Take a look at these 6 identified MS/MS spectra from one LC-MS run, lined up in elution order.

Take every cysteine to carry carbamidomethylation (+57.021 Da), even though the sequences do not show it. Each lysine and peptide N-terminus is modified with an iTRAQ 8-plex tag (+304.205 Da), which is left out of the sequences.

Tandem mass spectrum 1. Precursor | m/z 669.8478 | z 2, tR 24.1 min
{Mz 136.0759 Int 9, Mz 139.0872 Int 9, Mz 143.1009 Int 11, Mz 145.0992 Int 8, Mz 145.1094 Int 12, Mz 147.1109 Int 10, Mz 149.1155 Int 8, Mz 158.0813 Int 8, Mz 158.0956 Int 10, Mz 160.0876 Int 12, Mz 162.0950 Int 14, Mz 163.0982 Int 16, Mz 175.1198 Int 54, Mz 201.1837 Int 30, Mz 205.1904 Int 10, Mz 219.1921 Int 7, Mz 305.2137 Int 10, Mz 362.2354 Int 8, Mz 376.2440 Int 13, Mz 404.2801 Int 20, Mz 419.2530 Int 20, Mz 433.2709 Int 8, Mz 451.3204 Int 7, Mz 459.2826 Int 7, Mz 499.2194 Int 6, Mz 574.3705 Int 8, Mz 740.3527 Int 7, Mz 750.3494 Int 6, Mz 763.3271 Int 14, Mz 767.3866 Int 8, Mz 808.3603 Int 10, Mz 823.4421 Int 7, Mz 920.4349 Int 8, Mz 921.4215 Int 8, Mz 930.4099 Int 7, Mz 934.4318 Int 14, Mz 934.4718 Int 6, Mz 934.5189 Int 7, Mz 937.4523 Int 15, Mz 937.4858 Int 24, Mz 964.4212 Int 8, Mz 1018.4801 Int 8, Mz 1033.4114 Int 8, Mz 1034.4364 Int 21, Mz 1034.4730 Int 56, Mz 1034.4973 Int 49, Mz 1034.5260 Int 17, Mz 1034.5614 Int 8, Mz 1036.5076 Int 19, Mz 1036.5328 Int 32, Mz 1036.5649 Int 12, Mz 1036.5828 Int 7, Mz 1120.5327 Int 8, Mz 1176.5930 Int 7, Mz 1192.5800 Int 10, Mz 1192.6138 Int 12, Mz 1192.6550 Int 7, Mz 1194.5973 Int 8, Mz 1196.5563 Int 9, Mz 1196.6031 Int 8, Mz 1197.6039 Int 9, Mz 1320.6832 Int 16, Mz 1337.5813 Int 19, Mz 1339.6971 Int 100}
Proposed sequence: NLGFSPEDR [highly likely]
Theoretical neutral mass: 1337.6882 Da
Peak annotations: y1 175.1198, y6 750.3494, y8 920.4349, b1 419.2530, y4-NH3 499.2194, tag ion 305.2137

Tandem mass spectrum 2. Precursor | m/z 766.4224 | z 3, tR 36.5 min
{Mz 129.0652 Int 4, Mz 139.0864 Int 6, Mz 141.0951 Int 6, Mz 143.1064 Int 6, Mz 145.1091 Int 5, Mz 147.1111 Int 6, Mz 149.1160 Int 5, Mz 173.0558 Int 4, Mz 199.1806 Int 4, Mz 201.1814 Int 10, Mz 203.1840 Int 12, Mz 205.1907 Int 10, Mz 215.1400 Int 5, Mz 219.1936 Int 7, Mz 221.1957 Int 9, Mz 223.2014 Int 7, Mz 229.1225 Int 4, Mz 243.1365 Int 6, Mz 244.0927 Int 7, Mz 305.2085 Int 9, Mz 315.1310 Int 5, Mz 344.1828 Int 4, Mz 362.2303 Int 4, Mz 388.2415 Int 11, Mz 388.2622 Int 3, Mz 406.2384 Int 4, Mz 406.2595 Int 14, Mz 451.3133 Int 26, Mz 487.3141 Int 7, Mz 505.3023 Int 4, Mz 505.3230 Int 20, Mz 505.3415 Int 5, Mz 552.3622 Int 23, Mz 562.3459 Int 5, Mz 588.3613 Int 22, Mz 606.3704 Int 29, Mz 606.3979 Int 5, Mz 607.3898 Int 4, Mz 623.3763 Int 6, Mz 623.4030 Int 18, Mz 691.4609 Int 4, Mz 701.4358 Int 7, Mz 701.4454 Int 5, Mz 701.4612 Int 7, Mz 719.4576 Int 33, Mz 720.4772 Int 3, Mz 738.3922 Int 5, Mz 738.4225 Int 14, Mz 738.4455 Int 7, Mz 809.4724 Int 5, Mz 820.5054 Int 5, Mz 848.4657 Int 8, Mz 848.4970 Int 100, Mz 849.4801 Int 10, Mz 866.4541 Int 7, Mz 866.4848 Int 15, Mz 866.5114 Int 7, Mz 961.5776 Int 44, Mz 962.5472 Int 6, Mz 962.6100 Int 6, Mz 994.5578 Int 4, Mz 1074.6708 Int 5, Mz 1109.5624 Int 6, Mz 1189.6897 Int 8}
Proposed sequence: TVTLELLDNGAGADATK [highly likely]
Theoretical neutral mass: 2296.2736 Da
Peak annotations: y1 451.3133, y2 552.3622, y3 623.4030, y4 738.4225, y5 809.4724, y6 866.4848, y8 994.5578, b1 406.2595, b2 505.3230, b3 606.3704, b4 719.4576, b5 848.4970, b6 961.5776, b7 1074.6708, b8 1189.6897, y6-H2O 848.4657, b2-H2O 487.3141, b3-H2O 588.3613, b4-H2O 701.4454, a4 691.4609, a5 820.5054, internal-GA 129.0652, internal-GAD 244.0927, tag ion 305.2085

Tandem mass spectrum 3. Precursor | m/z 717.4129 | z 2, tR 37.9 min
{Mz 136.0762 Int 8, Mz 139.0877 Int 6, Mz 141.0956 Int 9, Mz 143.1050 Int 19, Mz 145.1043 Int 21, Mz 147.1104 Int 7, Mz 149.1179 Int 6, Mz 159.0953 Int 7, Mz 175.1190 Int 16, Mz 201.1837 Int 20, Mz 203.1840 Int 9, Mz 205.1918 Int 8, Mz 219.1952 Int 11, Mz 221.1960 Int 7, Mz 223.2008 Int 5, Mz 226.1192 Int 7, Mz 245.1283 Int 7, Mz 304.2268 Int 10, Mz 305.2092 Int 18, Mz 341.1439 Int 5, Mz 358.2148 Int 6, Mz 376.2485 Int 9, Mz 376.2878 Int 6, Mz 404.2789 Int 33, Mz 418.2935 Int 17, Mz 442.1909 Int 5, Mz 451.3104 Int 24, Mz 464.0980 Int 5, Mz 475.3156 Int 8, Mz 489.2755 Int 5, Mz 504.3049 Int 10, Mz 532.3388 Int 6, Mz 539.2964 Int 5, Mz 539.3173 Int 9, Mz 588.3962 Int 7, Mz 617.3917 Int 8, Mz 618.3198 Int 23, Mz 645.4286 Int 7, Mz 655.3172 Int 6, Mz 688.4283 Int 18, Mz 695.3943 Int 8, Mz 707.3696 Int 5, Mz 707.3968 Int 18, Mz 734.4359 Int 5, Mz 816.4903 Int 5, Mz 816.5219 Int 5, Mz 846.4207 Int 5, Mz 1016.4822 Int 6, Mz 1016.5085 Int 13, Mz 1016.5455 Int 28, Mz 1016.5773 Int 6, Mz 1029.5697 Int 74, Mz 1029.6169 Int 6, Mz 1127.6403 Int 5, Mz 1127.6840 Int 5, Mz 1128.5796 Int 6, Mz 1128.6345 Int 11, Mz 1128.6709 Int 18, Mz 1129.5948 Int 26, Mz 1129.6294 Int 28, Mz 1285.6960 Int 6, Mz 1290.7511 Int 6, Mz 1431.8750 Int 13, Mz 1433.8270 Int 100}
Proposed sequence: LGLLDEQVSR [highly likely]
Theoretical neutral mass: 1432.8192 Da
Peak annotations: y1 175.1190, y4 489.2755, y5 618.3198, y7 846.4207, y9 1016.5455, b1 418.2935, b2 475.3156, b3 588.3962, b5 816.5219, y2-NH3 245.1283, p 1433.8270, tag ion 305.2092

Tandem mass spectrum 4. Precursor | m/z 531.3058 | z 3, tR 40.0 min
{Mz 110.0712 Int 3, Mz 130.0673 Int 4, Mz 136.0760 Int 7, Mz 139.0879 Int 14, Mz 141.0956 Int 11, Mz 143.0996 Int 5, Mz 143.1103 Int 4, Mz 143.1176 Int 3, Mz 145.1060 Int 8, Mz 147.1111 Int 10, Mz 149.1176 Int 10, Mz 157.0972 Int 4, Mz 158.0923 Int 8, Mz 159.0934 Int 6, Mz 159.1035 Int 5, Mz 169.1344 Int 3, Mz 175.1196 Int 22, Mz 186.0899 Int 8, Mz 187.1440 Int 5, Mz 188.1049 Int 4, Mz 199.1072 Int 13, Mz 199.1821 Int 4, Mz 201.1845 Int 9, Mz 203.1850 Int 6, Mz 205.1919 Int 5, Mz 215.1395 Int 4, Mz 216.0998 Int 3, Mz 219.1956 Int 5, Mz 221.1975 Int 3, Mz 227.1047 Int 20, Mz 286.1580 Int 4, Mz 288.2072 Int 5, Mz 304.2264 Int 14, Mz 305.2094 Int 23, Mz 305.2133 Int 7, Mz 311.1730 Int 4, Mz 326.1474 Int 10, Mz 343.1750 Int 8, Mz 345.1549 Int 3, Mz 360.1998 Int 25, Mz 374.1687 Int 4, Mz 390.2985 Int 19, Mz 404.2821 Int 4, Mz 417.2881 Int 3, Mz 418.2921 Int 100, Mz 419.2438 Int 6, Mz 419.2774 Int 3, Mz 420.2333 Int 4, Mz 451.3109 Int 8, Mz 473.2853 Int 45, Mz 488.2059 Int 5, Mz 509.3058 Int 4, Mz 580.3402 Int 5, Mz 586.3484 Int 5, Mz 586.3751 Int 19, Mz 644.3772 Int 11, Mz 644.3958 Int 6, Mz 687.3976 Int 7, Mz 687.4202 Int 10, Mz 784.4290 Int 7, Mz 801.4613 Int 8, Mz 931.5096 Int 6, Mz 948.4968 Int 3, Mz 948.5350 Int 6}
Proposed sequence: IPEFNTIIGQR [almost certain]
Theoretical neutral mass: 1590.9036 Da
Peak annotations: y1 175.1196, y3 360.1998, y4 473.2853, y5 586.3751, y6 687.4202, y7 801.4613, y8 948.5350, b1 418.2921, b3 644.3958, y1-NH3 158.0923, y3-NH3 343.1750, y7-NH3 784.4290, y8-NH3 931.5096, a1 390.2985, internal-GQ 186.0899, internal-TI-CO 187.1440, internal-NT-CO 188.1049, internal-PE-CO 199.1072, internal-TI 215.1395, internal-NT 216.0998, internal-PE 227.1047, tag ion 305.2133

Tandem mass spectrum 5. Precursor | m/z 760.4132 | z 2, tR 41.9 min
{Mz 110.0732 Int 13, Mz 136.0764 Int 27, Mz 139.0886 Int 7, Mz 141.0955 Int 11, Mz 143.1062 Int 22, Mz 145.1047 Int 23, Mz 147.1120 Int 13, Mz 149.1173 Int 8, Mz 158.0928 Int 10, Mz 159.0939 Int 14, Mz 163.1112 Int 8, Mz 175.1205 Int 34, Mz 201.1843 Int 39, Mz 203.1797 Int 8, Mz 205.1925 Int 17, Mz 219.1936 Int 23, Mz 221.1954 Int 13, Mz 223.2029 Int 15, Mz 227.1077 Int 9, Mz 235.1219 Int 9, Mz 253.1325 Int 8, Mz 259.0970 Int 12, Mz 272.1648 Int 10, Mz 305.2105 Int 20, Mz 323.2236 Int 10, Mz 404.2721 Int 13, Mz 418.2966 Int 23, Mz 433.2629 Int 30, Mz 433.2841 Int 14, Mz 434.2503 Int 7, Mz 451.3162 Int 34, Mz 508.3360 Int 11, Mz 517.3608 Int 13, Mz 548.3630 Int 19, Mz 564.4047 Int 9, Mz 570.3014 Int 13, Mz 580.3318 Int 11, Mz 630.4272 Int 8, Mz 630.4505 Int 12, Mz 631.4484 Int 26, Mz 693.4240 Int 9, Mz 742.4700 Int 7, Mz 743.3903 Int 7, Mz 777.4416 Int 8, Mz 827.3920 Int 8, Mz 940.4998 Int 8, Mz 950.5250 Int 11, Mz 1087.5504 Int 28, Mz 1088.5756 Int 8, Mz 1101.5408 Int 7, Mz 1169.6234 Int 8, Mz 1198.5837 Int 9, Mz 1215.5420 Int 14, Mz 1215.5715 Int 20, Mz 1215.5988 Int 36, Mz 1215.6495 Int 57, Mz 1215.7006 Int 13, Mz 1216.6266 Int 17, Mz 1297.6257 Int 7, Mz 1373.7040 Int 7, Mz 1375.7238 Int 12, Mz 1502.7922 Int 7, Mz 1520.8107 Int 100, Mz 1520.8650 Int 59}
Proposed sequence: QFIQEFTFR [highly likely]
Theoretical neutral mass: 1518.8138 Da
Peak annotations: y1 175.1205, y4 570.3014, y6 827.3920, y7 940.4998, y8 1087.5504, b1 433.2629, b2 580.3318, b3 693.4240, b5 950.5250, y1-NH3 158.0928, tag ion 305.2105

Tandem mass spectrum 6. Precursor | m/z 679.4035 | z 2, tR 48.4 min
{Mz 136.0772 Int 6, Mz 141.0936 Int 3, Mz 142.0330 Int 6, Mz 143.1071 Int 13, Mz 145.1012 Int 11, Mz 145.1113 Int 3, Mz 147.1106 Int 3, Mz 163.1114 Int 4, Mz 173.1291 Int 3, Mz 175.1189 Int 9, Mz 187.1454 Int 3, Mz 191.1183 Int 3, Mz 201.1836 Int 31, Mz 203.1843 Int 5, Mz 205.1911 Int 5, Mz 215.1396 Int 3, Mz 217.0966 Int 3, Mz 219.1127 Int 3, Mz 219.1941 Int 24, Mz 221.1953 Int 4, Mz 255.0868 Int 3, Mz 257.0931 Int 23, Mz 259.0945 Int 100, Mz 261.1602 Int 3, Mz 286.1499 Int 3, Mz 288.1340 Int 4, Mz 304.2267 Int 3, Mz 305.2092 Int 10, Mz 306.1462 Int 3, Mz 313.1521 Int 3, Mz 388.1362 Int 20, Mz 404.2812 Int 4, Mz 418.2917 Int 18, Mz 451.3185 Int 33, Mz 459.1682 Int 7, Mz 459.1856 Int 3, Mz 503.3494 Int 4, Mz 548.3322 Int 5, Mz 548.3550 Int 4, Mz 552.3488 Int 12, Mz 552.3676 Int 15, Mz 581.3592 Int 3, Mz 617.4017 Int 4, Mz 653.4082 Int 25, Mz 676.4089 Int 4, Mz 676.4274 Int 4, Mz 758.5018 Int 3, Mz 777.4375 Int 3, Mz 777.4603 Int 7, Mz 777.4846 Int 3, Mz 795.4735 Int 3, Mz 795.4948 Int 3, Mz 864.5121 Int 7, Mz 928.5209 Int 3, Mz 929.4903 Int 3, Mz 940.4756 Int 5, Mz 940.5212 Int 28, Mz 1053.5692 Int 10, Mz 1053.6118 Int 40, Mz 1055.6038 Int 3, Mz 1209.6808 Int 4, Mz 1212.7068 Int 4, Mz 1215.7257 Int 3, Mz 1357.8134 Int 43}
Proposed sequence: IYTLFLQR [highly likely]
Theoretical neutral mass: 1356.8072 Da
Peak annotations: y1 175.1189, y5 676.4089, y6 777.4603, y7 940.5212, b1 418.2917, b2 581.3592, b4 795.4948, y2-NH3 286.1499, b4-H2O 777.4846, p 1357.8134, imm. Y 136.0772

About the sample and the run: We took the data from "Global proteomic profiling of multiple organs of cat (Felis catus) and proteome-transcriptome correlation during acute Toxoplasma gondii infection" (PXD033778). Organism(s): Felis catus. Sample conditions: time: 7 days post-infection. Proteins were digested with trypsin. MS instrument: TripleTOF 5600.